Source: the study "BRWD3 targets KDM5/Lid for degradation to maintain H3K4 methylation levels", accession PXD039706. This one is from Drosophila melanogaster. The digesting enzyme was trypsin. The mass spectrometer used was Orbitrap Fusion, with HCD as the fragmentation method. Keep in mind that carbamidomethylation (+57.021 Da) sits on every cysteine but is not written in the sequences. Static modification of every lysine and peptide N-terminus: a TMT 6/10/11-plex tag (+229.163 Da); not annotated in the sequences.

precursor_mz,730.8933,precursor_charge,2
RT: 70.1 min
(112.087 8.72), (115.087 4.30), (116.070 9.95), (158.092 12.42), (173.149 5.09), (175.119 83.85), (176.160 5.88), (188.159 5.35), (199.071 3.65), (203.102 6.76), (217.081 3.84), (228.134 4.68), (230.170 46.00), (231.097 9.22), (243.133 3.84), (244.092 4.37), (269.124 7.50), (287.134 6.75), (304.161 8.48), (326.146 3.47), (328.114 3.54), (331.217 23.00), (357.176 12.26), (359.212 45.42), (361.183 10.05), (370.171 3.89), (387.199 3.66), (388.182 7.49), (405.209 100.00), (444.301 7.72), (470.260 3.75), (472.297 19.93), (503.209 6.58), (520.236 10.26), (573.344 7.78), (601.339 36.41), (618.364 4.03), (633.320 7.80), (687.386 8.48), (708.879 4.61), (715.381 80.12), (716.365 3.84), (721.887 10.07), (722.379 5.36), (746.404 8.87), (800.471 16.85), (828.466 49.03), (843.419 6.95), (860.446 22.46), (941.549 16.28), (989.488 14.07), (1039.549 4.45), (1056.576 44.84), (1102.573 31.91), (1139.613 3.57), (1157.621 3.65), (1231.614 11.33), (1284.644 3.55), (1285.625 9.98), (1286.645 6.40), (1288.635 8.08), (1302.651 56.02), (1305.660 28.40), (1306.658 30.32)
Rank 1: ELENLLDTER
Chance of being right: 99%
Modified residues: only the fixed ones
Chemical formula: C59[13C]4H106N15[15N]O23
Calculated monoisotopic mass: 1459.7721 Da
Intensity explained: 78%
Cleavages seen: 9 of 9
Protein: Lamin-C (LamC, Q03427)
Protein positions: 337-346
Neutral mass: 1459.772 Da
Residues the ladder does not order: none
Marked peaks:
405.209  y3
175.119  y1
715.381  b4
828.466  b5
230.170  tag ion
359.212  b1
1056.576  b7
601.339  b3
1102.573  y9
331.217  a1
860.446  y7
472.297  b2
800.471  a5
941.549  b6
989.488  y8
158.092  y1-NH3
357.176  internal-LEN
520.236  y4
721.887  parent-H2O++
231.097  internal-TE
746.404  y6
112.087  immonium R-NH3
304.161  y2
687.386  a4
633.320  y5
573.344  a3
444.301  a2
388.182  y3-NH3
843.419  y7-NH3
203.102  internal-TE-CO
287.134  y2-NH3
503.209  y4-NH3
722.379  parent-NH3++
228.134  internal-NL
1039.549  b7-NH3
244.092  internal-EN
217.081  internal-DT
243.133  internal-LE
470.260  internal-LENL
387.199  y3-H2O
199.071  internal-DT-H2O
1157.621  b8
1139.613  b8-H2O